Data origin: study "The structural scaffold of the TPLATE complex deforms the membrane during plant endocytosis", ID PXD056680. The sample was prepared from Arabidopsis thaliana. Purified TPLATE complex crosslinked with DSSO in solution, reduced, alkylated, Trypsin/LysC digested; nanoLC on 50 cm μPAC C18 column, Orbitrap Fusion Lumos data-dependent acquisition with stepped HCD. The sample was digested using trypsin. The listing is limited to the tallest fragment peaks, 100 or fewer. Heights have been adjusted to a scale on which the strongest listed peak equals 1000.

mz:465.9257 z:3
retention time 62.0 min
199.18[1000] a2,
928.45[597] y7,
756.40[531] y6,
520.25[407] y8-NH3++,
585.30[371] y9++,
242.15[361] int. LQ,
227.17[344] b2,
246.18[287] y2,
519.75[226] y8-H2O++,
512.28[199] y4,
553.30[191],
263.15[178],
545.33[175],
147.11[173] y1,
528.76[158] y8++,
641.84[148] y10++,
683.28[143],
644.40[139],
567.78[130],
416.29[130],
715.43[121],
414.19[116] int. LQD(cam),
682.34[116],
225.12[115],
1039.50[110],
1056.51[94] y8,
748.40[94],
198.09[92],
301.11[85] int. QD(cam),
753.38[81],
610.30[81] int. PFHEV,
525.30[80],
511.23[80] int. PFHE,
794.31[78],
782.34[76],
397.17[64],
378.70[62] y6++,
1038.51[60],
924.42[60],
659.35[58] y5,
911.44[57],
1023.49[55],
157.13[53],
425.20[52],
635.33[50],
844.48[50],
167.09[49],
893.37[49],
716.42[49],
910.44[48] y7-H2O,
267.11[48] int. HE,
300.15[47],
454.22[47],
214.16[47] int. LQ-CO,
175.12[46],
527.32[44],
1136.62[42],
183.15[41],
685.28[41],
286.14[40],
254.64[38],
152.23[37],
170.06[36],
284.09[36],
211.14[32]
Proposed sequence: LLLQD(cam)PFHEVK, 90%
Precursor error: -0.4 ppm | Explained intensity: 63% | Observed mass: 1394.755 Da